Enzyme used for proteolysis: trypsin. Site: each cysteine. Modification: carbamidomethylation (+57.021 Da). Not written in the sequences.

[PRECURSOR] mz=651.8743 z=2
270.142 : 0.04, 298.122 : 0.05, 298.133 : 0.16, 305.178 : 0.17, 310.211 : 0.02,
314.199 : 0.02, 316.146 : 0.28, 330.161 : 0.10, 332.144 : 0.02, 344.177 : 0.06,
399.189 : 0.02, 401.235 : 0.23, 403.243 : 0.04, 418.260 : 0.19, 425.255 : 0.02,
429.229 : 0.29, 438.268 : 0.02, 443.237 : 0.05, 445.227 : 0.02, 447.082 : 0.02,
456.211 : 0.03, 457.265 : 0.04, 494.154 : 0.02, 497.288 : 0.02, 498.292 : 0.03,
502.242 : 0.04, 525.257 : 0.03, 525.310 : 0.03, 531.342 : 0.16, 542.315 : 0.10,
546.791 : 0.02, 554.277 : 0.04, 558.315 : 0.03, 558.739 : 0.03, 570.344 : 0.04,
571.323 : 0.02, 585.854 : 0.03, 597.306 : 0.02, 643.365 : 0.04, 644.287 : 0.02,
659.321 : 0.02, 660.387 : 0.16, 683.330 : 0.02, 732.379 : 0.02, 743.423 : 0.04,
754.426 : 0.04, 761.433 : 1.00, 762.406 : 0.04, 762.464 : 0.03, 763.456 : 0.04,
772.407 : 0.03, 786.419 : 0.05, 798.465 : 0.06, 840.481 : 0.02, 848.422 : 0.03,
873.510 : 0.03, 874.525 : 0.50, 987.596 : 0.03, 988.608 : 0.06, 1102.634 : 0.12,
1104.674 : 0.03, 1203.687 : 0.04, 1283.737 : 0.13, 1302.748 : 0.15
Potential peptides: {"VTDIITELLTGK": "50%", "VTDLITELLTGK": "50%"}
Leucine and isoleucine cannot be told apart here.
Neutral mass: 1301.734 Da
Fragment matches under the best match: 298.133 b3-H2O, 305.178 y3, 316.146 b3, 330.161 TDI internal, 344.177 ITE internal, 401.235 y4-NH3, 418.260 y4, 429.229 b4, 457.265 IITE internal, 531.342 y5, 542.315 b5, 643.365 b6, 660.387 y6, 743.423 y7-H2O, 761.433 y7, 772.407 b7, 874.525 y8, 987.596 y9, 1102.634 y10, 1203.687 y11, 1302.748 parent